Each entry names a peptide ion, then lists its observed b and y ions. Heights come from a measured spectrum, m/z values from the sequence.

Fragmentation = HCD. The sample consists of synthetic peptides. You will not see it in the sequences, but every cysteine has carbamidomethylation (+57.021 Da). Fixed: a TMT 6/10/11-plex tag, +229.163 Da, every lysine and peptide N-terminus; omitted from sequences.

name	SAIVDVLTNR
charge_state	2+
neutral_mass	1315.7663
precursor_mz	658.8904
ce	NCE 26
| Peak m/z | rel. int. | ion |
| ----- | ----- | ----- |
| 715.419 | 999 | b5 |
| 602.362 | 959 | y5 |
| 175.119 | 190 | y1 |
| 501.323 | 140 | b3 |
| 814.487 | 130 | b6 |
| 816.457 | 130 | y7 |
| 927.571 | 130 | b7 |
| 317.202 | 110 | b1 |
| 388.239 | 100 | b2 |
| 717.389 | 100 | y6 |
| 1000.579 | 90 | y9 |
| 929.541 | 80 | y8 |
| 600.392 | 70 | b4 |
| 1142.662 | 70 | b9 |
| 503.294 | 40 | y4 |
| 390.210 | 30 | y3 |
| 289.162 | 20 | y2 |
$$$$

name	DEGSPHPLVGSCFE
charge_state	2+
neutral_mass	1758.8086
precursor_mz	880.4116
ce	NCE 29
| Peak m/z | rel. int. | ion |
| ----- | ----- | ----- |
| 852.405 | 999 | b6 |
| 531.775 | 629 | b8++ |
| 581.309 | 619 | b9++ |
| 908.418 | 420 | y8 |
| 618.293 | 380 | b4 |
| 475.232 | 250 | b7++ |
| 609.819 | 170 | b10++ |
| 733.351 | 160 | b12++ |
| 345.197 | 140 | b1 |
| 698.281 | 110 | y6 |
| 653.335 | 100 | b11++ |
| 806.885 | 100 | b13++ |
| 1062.542 | 90 | b8 |
| 474.240 | 80 | b2 |
| 1161.610 | 80 | b9 |
| 295.129 | 70 | y2 |
| 531.261 | 70 | b3 |
| 715.346 | 70 | b5 |
| 455.159 | 60 | y3 |
| 599.213 | 40 | y5 |
| 1142.530 | 40 | y10 |
| 148.060 | 30 | y1 |
| 811.365 | 30 | y7 |
| 949.458 | 30 | b7 |
| 542.192 | 10 | y4 |
$$$$

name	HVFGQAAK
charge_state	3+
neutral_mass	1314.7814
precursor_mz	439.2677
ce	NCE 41
| Peak m/z | rel. int. | ion |
| ----- | ----- | ----- |
| 367.229 | 999 | b1 |
| 466.298 | 440 | b2 |
| 376.276 | 400 | y1 |
| 447.313 | 390 | y2 |
| 518.350 | 220 | y3 |
| 670.387 | 100 | b4 |
| 613.366 | 80 | b3 |
| 184.118 | 70 | b1++ |
| 703.430 | 40 | y5 |
| 335.697 | 30 | b4++ |
| 233.652 | 20 | b2++ |
| 307.187 | 20 | b3++ |
| 646.409 | 10 | y4 |
| 798.446 | 10 | b5 |
$$$$

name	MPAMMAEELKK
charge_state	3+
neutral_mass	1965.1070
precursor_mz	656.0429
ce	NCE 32
| Peak m/z | rel. int. | ion |
| ----- | ----- | ----- |
| 803.459 | 999 | y10++ |
| 361.211 | 420 | b1 |
| 376.276 | 130 | y1 |
| 423.812 | 100 | y3++ |
| 488.334 | 90 | y4++ |
| 795.927 | 70 | b10++ |
| 719.414 | 60 | y8++ |
| 660.341 | 50 | b4 |
| 588.374 | 40 | y6++ |
| 653.894 | 40 | y7++ |
| 733.534 | 40 | y2 |
| 754.933 | 40 | y9++ |
| 791.382 | 40 | b5 |
| 991.461 | 40 | b7 |
| 552.855 | 30 | y5++ |
| 1120.504 | 30 | b8 |
| 367.270 | 20 | y2++ |
| 529.301 | 20 | b3 |
| 846.618 | 20 | y3 |
| 862.419 | 20 | b6 |
| 975.660 | 20 | y4 |
| 1104.703 | 20 | y5 |
| 1175.740 | 20 | y6 |
| 458.263 | 10 | b2 |
| 1306.781 | 10 | y7 |
$$$$

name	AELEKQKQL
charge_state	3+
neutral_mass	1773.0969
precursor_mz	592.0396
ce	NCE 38
| Peak m/z | rel. int. | ion |
| ----- | ----- | ----- |
| 551.871 | 999 | y5++ |
| 430.250 | 833 | b2 |
| 737.456 | 666 | y8++ |
| 616.392 | 602 | y6++ |
| 672.377 | 602 | b4 |
| 617.418 | 576 | y3 |
| 672.934 | 551 | y7++ |
| 301.207 | 512 | b1 |
| 745.477 | 500 | y4 |
| 515.321 | 474 | b5++ |
| 543.334 | 449 | b3 |
| 579.350 | 436 | b6++ |
$$$$

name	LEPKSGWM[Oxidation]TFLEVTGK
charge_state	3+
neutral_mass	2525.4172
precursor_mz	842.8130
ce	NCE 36
| Peak m/z | rel. int. | ion |
| ----- | ----- | ----- |
| 376.276 | 999 | y1 |
| 534.345 | 949 | y3 |
| 762.456 | 799 | y5 |
| 633.413 | 679 | y4 |
| 433.297 | 609 | y2 |
| 472.297 | 589 | b2 |
| 875.540 | 589 | y6 |
| 343.254 | 500 | b1 |
| 628.874 | 500 | b7++ |
| 947.513 | 410 | b12++ |
| 1022.608 | 380 | y7 |
| 1123.656 | 280 | y8 |
| 826.450 | 260 | b10++ |
| 702.391 | 250 | b8++ |
| 752.915 | 220 | b9++ |
| 997.047 | 200 | b13++ |
| 882.992 | 190 | b11++ |
| 1028.071 | 180 | y14++ |
| 535.834 | 130 | b6++ |
| 1092.592 | 120 | y15++ |
| 1256.740 | 110 | b7 |
| 1047.571 | 90 | b14++ |
| 463.807 | 50 | b4++ |
$$$$

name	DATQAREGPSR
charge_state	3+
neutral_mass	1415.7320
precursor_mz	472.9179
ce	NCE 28
| Peak m/z | rel. int. | ion |
| ----- | ----- | ----- |
| 621.817 | 999 | b10++ |
| 175.119 | 799 | y1 |
| 416.225 | 799 | y4 |
| 536.778 | 799 | y10++ |
| 529.775 | 599 | b8++ |
| 436.743 | 400 | b6++ |
| 517.282 | 400 | b3 |
| 545.268 | 400 | y5 |
| 645.341 | 400 | b4 |
| 345.197 | 200 | b1 |
| 501.260 | 200 | y9++ |
$$$$

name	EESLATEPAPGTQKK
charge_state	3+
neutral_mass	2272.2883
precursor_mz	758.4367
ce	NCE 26
| Peak m/z | rel. int. | ion |
| ----- | ----- | ----- |
| 642.906 | 999 | y8++ |
| 558.861 | 979 | y6++ |
| 989.499 | 450 | b7 |
| 759.409 | 260 | b5 |
| 1157.589 | 230 | b9 |
| 1116.714 | 210 | y6 |
| 793.469 | 170 | y11++ |
| 893.527 | 150 | y13++ |
| 688.371 | 130 | b4 |
| 488.255 | 100 | b2 |
| 707.427 | 100 | y9++ |
| 860.456 | 100 | b6 |
| 958.049 | 80 | y14++ |
| 1284.804 | 80 | y8 |
| 376.276 | 70 | y1 |
| 949.517 | 70 | b14++ |
| 359.213 | 60 | b1 |
| 575.287 | 60 | b3 |
| 850.011 | 60 | y12++ |
| 481.824 | 40 | y4++ |
| 1019.661 | 40 | y5 |
| 431.300 | 30 | y3++ |
| 733.534 | 30 | y2 |
| 1187.751 | 30 | y7 |
| 367.270 | 20 | y2++ |
| 594.379 | 20 | y7++ |
| 861.592 | 20 | y3 |
| 1086.552 | 20 | b8 |
| 962.640 | 10 | y4 |
$$$$

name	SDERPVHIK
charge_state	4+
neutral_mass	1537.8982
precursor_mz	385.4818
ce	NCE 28
| Peak m/z | rel. int. | ion |
| ----- | ----- | ----- |
| 369.899 | 999 | y7+++ |
| 432.229 | 919 | b2 |
| 376.276 | 809 | y1 |
| 525.780 | 500 | b7++ |
| 489.360 | 400 | y2 |
| 457.251 | 370 | b6++ |
| 313.713 | 80 | y3++ |
| 350.856 | 60 | b7+++ |
| 245.184 | 50 | y2++ |
| 326.885 | 50 | y6+++ |
| 359.190 | 50 | b4++ |
| 411.774 | 40 | y5++ |
| 317.202 | 30 | b1 |
| 407.716 | 20 | b5++ |
| 561.272 | 20 | b3 |
$$$$